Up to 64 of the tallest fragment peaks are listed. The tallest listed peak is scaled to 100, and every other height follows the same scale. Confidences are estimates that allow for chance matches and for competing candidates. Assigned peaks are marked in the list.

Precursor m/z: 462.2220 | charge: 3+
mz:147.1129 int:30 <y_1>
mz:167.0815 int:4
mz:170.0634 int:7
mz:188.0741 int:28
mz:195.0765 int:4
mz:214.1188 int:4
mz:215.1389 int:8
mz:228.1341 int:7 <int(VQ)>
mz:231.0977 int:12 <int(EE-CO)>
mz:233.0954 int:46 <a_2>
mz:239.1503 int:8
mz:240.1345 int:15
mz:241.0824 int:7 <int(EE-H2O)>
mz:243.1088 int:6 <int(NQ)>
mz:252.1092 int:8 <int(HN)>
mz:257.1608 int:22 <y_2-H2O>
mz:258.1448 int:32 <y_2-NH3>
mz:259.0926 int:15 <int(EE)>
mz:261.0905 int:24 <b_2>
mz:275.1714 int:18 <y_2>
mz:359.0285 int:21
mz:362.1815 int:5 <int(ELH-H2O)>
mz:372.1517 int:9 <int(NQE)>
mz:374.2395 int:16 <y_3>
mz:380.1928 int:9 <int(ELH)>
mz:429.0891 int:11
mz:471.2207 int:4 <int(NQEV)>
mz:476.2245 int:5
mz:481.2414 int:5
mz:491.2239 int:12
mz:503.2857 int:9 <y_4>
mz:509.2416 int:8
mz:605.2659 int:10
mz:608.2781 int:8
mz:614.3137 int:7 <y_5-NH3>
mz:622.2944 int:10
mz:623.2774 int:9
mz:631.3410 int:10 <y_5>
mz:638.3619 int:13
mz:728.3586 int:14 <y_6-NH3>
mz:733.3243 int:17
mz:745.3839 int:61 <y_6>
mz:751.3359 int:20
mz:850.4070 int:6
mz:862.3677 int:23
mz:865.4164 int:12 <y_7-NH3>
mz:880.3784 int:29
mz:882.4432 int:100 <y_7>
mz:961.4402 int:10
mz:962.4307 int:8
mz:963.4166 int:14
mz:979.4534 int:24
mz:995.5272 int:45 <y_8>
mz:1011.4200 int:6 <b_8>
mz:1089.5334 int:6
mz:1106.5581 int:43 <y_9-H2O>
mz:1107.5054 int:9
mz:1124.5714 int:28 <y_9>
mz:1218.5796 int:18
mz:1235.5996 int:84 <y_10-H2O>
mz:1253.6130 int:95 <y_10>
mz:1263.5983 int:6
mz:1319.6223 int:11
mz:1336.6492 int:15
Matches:
#1 MEELHNQEVQK (confidence 0.99)
Chemical formula: C57H93N17O21S; Precursor mass error: -0.8 ppm; Observed mass: 1383.644 Da; Residues whose order the peaks leave open: none

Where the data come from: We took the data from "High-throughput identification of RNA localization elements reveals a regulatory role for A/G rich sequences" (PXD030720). The biological material was derived from Mus musculus. Sample details: material: RNA pull-down eluate from differentiated neuronal cell lysate; extract: desthiobiotinylated RNA affinity purification. Proteins were proteolysed with trypsin. Analysis was carried out on Q Exactive HF. The software merged each recognised isotope cluster into one peak at charge 1.